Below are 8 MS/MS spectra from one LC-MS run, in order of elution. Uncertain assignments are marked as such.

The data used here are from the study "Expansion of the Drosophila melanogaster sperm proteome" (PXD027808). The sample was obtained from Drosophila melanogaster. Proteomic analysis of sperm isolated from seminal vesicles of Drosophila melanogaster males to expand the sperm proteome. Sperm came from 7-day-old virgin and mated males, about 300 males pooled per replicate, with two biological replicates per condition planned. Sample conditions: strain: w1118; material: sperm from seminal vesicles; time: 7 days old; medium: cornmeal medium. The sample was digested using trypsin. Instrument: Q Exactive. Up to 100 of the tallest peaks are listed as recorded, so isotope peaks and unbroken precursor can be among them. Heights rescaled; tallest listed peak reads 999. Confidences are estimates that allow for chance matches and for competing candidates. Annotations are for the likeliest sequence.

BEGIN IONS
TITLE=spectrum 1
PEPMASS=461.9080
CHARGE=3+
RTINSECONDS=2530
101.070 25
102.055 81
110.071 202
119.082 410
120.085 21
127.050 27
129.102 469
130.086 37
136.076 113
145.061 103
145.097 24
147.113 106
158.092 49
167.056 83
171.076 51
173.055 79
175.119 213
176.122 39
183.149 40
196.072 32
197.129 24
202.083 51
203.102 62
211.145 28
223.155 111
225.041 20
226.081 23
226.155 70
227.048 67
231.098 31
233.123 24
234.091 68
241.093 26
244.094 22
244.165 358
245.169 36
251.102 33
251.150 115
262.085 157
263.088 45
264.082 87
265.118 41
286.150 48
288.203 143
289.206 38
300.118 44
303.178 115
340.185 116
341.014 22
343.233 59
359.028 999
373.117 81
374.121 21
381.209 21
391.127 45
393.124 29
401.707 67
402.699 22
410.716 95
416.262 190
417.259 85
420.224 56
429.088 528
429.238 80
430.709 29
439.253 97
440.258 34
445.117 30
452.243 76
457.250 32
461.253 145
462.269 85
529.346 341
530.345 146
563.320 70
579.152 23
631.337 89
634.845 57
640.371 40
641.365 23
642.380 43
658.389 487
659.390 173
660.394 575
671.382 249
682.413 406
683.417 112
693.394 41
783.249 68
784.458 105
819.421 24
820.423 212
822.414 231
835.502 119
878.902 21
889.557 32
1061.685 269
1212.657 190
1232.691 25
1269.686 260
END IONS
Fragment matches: 147.113 y1 +K, 244.165 y2 +P, 343.233 y3 +V, 682.413 y6 +PLE, 634.845 y12++, 173.055 b2 +N(deam)G, 129.102 y1-H2O, 130.086 y1-NH3, 226.155 y2-H2O, 145.061 a2, 102.055 immonium E, 245.169 y2 isotope, 683.417 y6 isotope
Call: N(deam)GSNEAKPLEVPK - 85%; else NGSN(deam)EAKPLEVPK - 5%

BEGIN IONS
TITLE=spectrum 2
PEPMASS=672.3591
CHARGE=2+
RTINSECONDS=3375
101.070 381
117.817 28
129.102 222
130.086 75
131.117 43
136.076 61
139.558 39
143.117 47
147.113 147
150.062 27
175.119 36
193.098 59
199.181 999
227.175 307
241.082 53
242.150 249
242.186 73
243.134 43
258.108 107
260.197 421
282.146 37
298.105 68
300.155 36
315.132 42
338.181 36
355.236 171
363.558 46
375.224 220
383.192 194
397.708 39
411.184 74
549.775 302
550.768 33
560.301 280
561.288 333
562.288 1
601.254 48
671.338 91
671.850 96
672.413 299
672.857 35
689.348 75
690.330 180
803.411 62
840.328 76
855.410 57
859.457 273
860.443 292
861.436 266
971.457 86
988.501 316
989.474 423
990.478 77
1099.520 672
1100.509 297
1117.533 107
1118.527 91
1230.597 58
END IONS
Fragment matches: 147.113 y1 +K, 260.197 y2 +L, 375.224 y3 +N(deam), 561.288 y5 +GE, 690.330 y6 +E, 803.411 y7 +L, 860.443 y8 +G, 989.474 y9 +E, 1117.533 y10 +Q, 227.175 b2 +IL, 355.236 b3 +Q, 129.102 y1-H2O, 130.086 y1-NH3, 242.186 y2-H2O, 971.457 y9-H2O, 1099.520 y10-H2O, 1100.509 y10-NH3, 199.181 a2, 242.150 internal LQ, 243.134 internal LE, 258.108 internal QE, 282.146 internal EGL-H2O, 300.155 internal EGL, 315.132 internal QEG, 101.070 immonium Q, 562.288 y5 isotope, 990.478 y9 isotope, 1118.527 y10 isotope
Call: ILQEGLEGEN(deam)LK - 99%

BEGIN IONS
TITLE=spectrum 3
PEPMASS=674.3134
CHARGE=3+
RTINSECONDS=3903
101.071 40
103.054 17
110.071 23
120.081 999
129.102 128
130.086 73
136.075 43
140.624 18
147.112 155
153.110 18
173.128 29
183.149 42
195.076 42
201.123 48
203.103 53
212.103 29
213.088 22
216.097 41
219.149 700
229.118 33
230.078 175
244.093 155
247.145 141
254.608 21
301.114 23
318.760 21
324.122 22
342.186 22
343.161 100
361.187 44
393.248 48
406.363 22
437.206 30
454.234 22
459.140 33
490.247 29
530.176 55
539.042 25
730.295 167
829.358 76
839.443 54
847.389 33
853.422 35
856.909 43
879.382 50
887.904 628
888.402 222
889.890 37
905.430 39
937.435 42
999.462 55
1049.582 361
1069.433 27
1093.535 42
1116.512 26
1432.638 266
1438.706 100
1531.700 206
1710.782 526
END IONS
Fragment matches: 147.112 y1 +K, 393.248 y3 +FV, 853.422 y7, 1432.638 y12, 1531.700 y13 +V, 887.904 y15++ +NE, 937.435 y16++ +V, 247.145 b2 +FV, 361.187 b3 +N, 847.389 b7, 1069.433 b9 +AE(na), 129.102 y1-H2O, 130.086 y1-NH3, 1710.782 y15-CH4SO, 879.382 y15-NH3++, 905.430 y16-CH4SO++, 219.149 a2, 201.123 internal EV-CO, 216.097 internal NE-CO, 229.118 internal EV, 244.093 internal NE, 343.161 internal VNE, 101.071 immonium Q, 120.081 immonium F, 888.402 y15++ isotope
Call: FVNEVEEAEVGM(ox)QQFVK and a sodium ion in place of a proton (+21.982 Da), position not fixed by the fragments - 90%

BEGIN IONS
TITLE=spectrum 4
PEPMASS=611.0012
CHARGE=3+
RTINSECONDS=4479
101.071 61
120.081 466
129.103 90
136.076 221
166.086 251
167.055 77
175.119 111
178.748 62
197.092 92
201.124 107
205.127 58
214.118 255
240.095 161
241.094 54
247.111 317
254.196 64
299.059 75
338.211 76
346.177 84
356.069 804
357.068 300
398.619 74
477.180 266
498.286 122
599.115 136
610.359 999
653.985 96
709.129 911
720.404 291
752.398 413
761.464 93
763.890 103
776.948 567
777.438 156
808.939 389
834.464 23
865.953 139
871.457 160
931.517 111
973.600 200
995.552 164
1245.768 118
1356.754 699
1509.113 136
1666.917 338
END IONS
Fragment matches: 175.119 y1 +R, 1356.754 y11, 752.398 y12++ +M(ox), 808.939 y13++ +I, 865.953 y14++ +N, 214.118 b2 +VN, 720.404 y12-CH4SO++, 1666.917 y14-CH4SO, 197.092 b2-NH3
Call: VNIM(ox)TVLREENNILR selected as M+1 - 90%

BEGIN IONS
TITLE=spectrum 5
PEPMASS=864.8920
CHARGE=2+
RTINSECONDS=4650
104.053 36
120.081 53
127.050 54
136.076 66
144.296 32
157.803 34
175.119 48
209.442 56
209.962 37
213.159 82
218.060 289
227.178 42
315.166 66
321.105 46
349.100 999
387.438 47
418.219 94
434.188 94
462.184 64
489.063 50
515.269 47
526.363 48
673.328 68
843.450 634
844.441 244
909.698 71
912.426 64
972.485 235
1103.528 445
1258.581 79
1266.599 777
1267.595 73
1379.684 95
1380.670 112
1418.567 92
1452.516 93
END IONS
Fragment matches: 175.119 y1 +R, 418.219 y3 +GW, 843.450 y7, 972.485 y8 +E, 1103.528 y9 +M, 1266.599 y10 +Y, 1379.684 y11 +I, 218.060 b2 +C(cam)G, 349.100 b3 +M, 462.184 b4 +I, 321.105 a3, 434.188 a4, 104.053 immonium M, 136.076 immonium Y, 1267.595 y10 isotope
Call: C(cam)GMIYMEPSQLGWR selected as M+1 - 99%

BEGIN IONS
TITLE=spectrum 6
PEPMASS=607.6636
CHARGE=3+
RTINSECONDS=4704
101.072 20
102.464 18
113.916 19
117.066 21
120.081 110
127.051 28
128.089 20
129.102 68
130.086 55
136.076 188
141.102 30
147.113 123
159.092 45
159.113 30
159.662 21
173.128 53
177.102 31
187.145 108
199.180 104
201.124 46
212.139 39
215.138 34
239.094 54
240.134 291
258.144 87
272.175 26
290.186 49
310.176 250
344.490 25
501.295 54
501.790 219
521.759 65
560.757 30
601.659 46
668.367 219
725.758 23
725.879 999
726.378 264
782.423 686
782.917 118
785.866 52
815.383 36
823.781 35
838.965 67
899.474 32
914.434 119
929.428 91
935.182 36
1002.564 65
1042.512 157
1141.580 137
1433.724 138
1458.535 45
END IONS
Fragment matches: 147.113 y1 +K, 310.176 y2 +Y, 668.367 y11++, 725.879 y12++ +N(deam), 782.423 y13++ +I, 838.965 y14++ +L, 258.144 b3 +GSL, 129.102 y1-H2O, 130.086 y1-NH3, 1433.724 y12-NH3, 127.051 b2-H2O, 240.134 b3-H2O, 117.066 a2, 601.659 prec-H2O+++, 173.128 internal SL-CO, 201.124 internal SL, 136.076 immonium Y, 726.378 y12++ isotope
Call: GSLIN(deam)SLRDDLNLVYK - 80%; else GSLINSLRDDLN(deam)LVYK - 5%

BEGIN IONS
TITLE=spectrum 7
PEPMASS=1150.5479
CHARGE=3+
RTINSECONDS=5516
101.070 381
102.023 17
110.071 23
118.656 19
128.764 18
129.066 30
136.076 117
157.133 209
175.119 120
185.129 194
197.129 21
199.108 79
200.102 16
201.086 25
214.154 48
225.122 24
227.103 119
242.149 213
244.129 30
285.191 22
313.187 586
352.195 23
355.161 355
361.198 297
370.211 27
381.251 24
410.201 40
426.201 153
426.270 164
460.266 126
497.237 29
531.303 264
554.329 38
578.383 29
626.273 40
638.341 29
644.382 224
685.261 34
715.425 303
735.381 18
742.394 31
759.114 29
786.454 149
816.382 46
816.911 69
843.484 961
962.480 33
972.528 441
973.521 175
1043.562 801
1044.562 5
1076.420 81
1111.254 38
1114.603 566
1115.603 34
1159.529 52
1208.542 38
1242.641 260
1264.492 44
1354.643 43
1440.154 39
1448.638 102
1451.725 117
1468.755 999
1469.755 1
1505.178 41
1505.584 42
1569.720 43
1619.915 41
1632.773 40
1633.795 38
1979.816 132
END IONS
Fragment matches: 175.119 y1 +R, 361.198 y2 +W, 460.266 y3 +V, 531.303 y4 +A, 644.382 y5 +L, 715.425 y6 +A, 786.454 y7 +A, 843.484 y8 +G, 972.528 y9 +E, 1043.562 y10 +A, 1114.603 y11 +A, 1468.755 y14 +PEQ, 185.129 b2 +AL, 313.187 b3 +Q, 426.270 b4 +L, 554.329 b5 +Q, 742.394 b7 +GM, 1451.725 y14-NH3, 157.133 a2, 285.191 a3, 129.066 internal GA, 199.108 internal PE-CO, 200.102 internal QA, 201.086 internal AE, 214.154 internal LQ-CO, 227.103 internal PE, 242.149 internal LQ, 355.161 internal PEQ, 370.211 internal QLQ, 426.201 internal PEQA, 497.237 internal PEQAA, 626.273 internal PEQAAE, 101.070 immonium Q, 110.071 immonium H, 136.076 immonium Y, 1044.562 y10 isotope, 1115.603 y11 isotope, 1469.755 y14 isotope
Call: ALQLQGMYEVHVDSMDYPEQAAEGAALAVWR selected as M+1 - 85%

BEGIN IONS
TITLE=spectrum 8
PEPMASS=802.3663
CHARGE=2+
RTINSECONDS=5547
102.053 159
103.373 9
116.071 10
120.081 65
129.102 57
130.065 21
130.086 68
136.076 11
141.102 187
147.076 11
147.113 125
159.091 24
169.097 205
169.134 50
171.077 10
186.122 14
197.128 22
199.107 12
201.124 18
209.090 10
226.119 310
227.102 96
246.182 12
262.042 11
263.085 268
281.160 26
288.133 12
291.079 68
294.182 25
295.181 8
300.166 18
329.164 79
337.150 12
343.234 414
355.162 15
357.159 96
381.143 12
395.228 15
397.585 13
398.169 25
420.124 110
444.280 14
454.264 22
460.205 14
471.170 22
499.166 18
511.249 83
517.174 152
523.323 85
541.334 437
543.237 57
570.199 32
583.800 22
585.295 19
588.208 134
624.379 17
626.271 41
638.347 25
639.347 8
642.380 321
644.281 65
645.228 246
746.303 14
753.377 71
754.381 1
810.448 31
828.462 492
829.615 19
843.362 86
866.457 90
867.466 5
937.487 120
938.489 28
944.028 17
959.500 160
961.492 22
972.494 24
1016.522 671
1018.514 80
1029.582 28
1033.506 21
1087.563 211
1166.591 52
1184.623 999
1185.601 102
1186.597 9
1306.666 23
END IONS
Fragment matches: 147.113 y1 +K, 246.182 y2 +V, 343.234 y3 +P, 444.280 y4 +T, 541.334 y5 +P, 642.380 y6 +T, 828.462 y7 +W, 959.500 y8 +M, 1016.522 y9 +G, 1087.563 y10 +A, 1184.623 y11 +P, 291.079 b2 +C(pyrocam)F, 420.124 b3 +E, 517.174 b4 +P, 588.208 b5 +A, 645.228 b6 +G, 129.102 y1-H2O, 130.086 y1-NH3, 523.323 y5-H2O, 624.379 y6-H2O, 810.448 y7-H2O, 1166.591 y11-H2O, 583.800 y11-H2O++, 499.166 b4-H2O, 570.199 b5-H2O, 263.085 a2, 141.102 internal PA-CO, 169.097 internal PA, 169.134 internal PV-CO, 197.128 internal PV, 199.107 internal TP, 209.090 internal EP-H2O, 226.119 internal PAG, 227.102 internal EP, 288.133 internal WT, 355.162 internal EPAG, 357.159 internal PAGM, 395.228 internal PTPV, 543.237 internal PAGMW, 644.281 internal PAGMWT, 120.081 immonium F, 159.091 immonium W
Call: C(pyrocam)FEPAGMWTPTPVK - 75%